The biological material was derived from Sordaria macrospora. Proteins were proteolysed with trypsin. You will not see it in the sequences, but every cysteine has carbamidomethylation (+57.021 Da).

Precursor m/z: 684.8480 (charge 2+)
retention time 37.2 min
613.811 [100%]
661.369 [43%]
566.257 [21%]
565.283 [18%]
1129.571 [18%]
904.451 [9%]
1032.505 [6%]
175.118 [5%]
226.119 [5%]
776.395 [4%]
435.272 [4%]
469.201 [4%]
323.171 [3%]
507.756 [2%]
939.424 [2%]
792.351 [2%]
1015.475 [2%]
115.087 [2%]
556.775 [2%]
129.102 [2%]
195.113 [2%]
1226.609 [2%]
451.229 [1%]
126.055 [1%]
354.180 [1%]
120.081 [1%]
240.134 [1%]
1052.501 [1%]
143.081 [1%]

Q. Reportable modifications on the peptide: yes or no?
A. No, none.

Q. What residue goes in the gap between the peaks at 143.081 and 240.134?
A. The residue mass of proline (P) is 97.053, which matches the gap of 97.053.

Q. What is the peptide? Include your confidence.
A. AAPPQQDPEFLR, probability 99%

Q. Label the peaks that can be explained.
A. y10^2 613.811 | y5 661.369 | int PPQQD 566.257 | y9^2 565.283 | y9 1129.571 | y7 904.451 | y8 1032.505 | y1 175.118 | int PQ 226.119 | y6 776.395 | y3 435.272 | int PQQD 469.201 | int PPQ 323.171 | y8-H2O^2 507.756 | y8-NH3 1015.475 | a2 115.087 | y9-NH3^2 556.775 | int PP 195.113 | y10 1226.609 | int PPQQ 451.229 | immonium F 120.081 | b3 240.134 | b2 143.081

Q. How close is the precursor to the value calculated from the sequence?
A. -1.4 ppm, based on a calculated m/z of 684.8490.

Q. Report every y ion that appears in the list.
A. y1, y3, y5, y6, y7, y8, y9 and y10.